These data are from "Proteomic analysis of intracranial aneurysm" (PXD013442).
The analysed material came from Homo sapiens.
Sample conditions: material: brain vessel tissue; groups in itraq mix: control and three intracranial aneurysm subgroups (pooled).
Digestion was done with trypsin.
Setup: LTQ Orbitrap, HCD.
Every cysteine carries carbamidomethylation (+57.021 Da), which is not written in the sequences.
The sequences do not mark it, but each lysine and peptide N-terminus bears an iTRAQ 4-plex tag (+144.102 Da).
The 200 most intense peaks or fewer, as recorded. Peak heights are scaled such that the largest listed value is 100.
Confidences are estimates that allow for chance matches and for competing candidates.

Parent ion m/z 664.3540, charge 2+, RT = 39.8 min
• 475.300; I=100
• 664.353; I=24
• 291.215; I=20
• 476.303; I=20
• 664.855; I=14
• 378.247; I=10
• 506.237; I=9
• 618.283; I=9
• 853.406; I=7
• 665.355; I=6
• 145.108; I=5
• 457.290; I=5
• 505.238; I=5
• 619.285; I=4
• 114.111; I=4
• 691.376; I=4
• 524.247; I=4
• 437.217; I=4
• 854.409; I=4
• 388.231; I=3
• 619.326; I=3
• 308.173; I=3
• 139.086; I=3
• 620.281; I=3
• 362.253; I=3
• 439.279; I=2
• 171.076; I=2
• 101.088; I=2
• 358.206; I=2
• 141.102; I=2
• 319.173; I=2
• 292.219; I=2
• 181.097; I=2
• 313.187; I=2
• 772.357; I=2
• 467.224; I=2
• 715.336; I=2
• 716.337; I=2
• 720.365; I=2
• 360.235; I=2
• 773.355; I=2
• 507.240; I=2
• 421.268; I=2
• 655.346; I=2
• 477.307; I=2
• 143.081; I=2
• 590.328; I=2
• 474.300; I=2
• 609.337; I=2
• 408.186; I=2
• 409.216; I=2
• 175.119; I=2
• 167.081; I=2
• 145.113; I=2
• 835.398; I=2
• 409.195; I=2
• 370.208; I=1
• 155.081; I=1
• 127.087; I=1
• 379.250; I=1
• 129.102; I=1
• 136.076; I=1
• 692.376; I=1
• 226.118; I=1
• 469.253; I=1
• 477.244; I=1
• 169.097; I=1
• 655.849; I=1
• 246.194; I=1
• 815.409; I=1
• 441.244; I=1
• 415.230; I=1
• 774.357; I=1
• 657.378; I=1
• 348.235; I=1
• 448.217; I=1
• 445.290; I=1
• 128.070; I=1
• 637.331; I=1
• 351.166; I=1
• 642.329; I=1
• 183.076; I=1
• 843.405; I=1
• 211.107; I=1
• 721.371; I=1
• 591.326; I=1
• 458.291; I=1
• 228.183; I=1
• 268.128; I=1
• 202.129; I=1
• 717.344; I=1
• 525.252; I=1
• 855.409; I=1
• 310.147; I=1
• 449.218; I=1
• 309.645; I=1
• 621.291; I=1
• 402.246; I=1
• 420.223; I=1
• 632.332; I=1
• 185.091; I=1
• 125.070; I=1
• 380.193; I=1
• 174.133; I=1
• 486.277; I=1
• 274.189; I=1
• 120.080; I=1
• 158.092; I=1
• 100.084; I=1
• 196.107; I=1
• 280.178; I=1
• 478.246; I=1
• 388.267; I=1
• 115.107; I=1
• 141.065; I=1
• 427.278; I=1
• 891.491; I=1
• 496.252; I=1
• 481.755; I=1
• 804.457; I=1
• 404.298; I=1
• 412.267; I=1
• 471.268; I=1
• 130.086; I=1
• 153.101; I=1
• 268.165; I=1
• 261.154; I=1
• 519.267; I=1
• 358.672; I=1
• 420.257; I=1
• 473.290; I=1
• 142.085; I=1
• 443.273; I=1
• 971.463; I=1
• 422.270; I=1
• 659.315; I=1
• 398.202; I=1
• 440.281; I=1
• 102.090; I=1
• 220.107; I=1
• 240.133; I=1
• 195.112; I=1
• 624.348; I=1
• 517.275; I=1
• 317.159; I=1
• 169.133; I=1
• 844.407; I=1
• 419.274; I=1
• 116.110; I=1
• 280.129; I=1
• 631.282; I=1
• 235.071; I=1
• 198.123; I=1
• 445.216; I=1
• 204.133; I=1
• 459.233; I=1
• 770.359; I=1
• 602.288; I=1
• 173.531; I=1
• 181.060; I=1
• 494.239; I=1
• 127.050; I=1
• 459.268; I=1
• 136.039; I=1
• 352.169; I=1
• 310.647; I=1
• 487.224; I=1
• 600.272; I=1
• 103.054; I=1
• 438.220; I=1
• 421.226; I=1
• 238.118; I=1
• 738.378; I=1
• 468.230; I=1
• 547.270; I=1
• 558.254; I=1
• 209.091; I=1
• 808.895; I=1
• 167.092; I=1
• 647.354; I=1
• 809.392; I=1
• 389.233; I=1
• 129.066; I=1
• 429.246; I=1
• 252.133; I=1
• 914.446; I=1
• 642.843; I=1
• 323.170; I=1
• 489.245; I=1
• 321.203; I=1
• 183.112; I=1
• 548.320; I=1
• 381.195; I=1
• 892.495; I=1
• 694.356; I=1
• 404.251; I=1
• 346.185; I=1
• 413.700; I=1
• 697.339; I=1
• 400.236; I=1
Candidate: YESLTDPSK (prob. 0.99)
Molecular formula: C53[13C]6H94N12[15N]2O20
Precursor error: +1.8 ppm
Explained intensity: 64%
Bond coverage: 8 of 8
Order taken from the database: none
Fragment ions:
- 291.22: y1
- 378.25: y2
- 475.30: y3
- 590.33: y4
- 691.38: y5
- 804.46: y6
- 891.49: y7
- 308.17: b1
- 437.22: b2
- 524.25: b3
- 637.33: b4
- 738.38: b5
- 853.41: b6
- 274.19: y1-NH3
- 360.24: y2-H2O
- 457.29: y3-H2O
- 506.24: b3-H2O
- 619.33: b4-H2O
- 720.37: b5-H2O
- 835.40: b6-H2O
- 280.18: a1
- 409.22: a2
- 496.25: a3
- 609.34: a4
- 655.35: precursor-H2O²⁺
- 664.35: precursor²⁺
- 167.08: internal-PS-H2O
- 185.09: internal-PS
- 136.08: imm(Y)
- 145.11: tag ion
- 114.11: tag reporter
- 115.11: tag reporter
- 116.11: tag reporter
- 292.22: y1 iso1
- 379.25: y2 iso1
- 438.22: b2 iso1
- 458.29: y3-H2O iso1
- 476.30: y3 iso1
- 477.31: y3 iso2
- 507.24: b3-H2O iso1
- 525.25: b3 iso1
- 655.85: precursor-H2O²⁺ iso1
- 664.86: precursor²⁺ iso1
- 665.36: precursor²⁺ iso2
- 692.38: y5 iso1
- 721.37: b5-H2O iso1
- 854.41: b6 iso1
- 855.41: b6 iso2
- 892.50: y7 iso1